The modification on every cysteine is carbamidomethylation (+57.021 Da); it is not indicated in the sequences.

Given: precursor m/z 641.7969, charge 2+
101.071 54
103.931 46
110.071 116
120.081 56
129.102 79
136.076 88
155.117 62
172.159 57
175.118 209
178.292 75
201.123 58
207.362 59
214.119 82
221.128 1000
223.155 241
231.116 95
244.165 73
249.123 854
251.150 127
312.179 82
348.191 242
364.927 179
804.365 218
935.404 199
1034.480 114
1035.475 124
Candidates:
1. TFVMAEEYHR - 0.99
Modified residues: none
Calculated monoisotopic mass: 1281.5812 Da
Error: -1.5 ppm
Explained intensity: 74%
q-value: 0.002
Protein match: Nuclear pore complex protein Nup93 (nup93, Q7ZX96)
Taxon: Xenopus laevis
Neutral mass: 1281.579 Da
Order not shown by the fragments: T1-F2, A5-Y8
Identified fragments:
* 110.07 = imm. H
* 120.08 = imm. F
* 136.08 = imm. Y
* 175.12 = y1
* 221.13 = a2
* 231.12 = b2-H2O
* 249.12 = b2
* 312.18 = y2
* 348.19 = b3
* 804.37 = y6
* 935.40 = y7
* 1034.48 = y8
* 1035.48 = y8 M+1

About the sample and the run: Organism: Xenopus laevis. Experimental condition: material: egg extract replicating chromatin; fraction: band 07. Proteins were cut into peptides with trypsin. Instrument: Orbitrap Fusion Lumos.